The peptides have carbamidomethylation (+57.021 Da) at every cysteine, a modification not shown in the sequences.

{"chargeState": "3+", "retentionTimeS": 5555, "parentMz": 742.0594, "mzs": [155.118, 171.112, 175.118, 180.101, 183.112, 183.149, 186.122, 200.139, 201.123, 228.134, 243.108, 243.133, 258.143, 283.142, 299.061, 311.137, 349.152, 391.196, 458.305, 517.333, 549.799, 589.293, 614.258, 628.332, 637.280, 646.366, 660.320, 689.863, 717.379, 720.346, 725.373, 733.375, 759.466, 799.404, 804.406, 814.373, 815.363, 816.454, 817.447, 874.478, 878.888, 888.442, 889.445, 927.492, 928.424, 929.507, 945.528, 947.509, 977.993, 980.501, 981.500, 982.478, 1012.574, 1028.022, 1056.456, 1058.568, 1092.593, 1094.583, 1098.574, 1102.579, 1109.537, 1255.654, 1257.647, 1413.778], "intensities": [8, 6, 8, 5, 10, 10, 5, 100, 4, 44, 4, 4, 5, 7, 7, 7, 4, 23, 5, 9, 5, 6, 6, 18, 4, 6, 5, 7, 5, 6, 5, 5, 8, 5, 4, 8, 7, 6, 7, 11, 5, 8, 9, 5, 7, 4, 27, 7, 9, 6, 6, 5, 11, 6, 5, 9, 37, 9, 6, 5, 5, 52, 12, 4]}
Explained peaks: 175.12 is y(1) +R, 458.31 is y(4) +LIG, 1012.57 is y(9), 977.99 is y(18)++, 171.11 is b(2) +VA
Plausible peptides:
1. VAVTGQTHGPELPQSIELIGR with a sodium ion in place of a proton (+21.982 Da) (unlocalised) (40%)
Neutral mass: 2223.156 Da

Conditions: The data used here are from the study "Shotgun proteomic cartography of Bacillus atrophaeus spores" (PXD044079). Sample from Bacillus atrophaeus ATCC 9372. Recorded for this sample: strain: ATCC 9372; material: spores; extract: SDS-PAGE single band, trypsin digest. Digested with trypsin. For these measurements the instrument was Q Exactive HF.